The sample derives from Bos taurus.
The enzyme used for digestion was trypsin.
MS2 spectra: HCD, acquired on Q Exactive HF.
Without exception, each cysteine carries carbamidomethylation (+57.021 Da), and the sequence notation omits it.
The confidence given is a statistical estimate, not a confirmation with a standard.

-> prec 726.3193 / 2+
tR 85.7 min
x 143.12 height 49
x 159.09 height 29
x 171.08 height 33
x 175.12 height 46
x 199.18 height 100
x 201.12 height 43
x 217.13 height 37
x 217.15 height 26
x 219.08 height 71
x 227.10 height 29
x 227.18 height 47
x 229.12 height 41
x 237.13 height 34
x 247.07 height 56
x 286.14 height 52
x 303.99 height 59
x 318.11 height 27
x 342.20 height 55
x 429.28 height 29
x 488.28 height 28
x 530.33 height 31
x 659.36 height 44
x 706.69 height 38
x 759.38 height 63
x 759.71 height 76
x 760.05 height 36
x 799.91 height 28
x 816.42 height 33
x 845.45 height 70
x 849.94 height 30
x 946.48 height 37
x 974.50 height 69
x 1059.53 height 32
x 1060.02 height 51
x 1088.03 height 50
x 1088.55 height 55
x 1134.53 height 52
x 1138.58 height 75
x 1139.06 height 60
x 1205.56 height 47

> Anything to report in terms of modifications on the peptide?
No modification to report.

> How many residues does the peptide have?
Number of residues: 11.

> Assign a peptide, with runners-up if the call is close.
DMACEWELLER
Certainty: 0.99

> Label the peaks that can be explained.
159.09 is W immonium; 175.12 is y_1; 219.08 is a_2; 247.07 is b_2; 318.11 is b_3; 530.33 is y_4; 659.36 is y_5; 845.45 is y_6; 974.50 is y_7; 1134.53 is y_8; 1205.56 is y_9

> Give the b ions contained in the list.
b2 and b3.

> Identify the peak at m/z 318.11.
The ion at m/z 318.11 is b_3, corresponding to the first 3 residues (DMA), charge 1+.